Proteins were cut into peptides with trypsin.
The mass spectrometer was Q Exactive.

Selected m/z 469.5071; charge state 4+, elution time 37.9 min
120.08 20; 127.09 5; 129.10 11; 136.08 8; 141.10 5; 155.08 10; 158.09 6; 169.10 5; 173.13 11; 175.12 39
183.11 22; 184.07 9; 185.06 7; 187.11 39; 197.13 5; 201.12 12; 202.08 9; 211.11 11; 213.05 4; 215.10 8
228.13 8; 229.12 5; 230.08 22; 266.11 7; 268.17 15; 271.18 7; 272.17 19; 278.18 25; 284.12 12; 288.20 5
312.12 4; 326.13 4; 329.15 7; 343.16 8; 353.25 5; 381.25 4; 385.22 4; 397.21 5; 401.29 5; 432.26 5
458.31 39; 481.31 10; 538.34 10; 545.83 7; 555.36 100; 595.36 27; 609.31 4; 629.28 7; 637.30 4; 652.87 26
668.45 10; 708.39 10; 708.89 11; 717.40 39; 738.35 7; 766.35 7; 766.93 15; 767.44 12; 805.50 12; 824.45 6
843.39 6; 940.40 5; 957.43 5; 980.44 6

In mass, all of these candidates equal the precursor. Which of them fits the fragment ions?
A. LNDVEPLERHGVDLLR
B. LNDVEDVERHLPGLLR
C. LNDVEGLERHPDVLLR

B
Series b and y, matched ions: 9 for A, 17 for B and 9 for C.

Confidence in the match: 0.99
Peak identities: [(175.12, "y1"), (288.20, "y2"), (401.29, "y3"), (458.31, "y4"), (555.36, "y5"), (278.18, "y5²⁺"), (668.45, "y6"), (805.50, "y7"), (481.31, "y8²⁺"), (545.83, "y9²⁺"), (595.36, "y10²⁺"), (652.87, "y11²⁺"), (717.40, "y12²⁺"), (766.93, "y13²⁺"), (824.45, "y14²⁺"), (228.13, "b2"), (343.16, "b3"), (158.09, "y1-NH3"), (271.18, "y2-NH3"), (538.34, "y5-NH3"), (708.39, "y12-H2O²⁺"), (211.11, "b2-NH3"), (326.13, "b3-NH3"), (127.09, "int PG-CO"), (155.08, "int PG"), (187.11, "int DV-CO"), (201.12, "int VE-CO"), (202.08, "int ND-CO"), (215.10, "int DV"), (229.12, "int VE"), (230.08, "int ND"), (268.17, "int LPG"), (329.15, "int NDV"), (381.25, "int LPGL"), (385.22, "int VER"), (708.89, "y12-H2O²⁺ iso1")]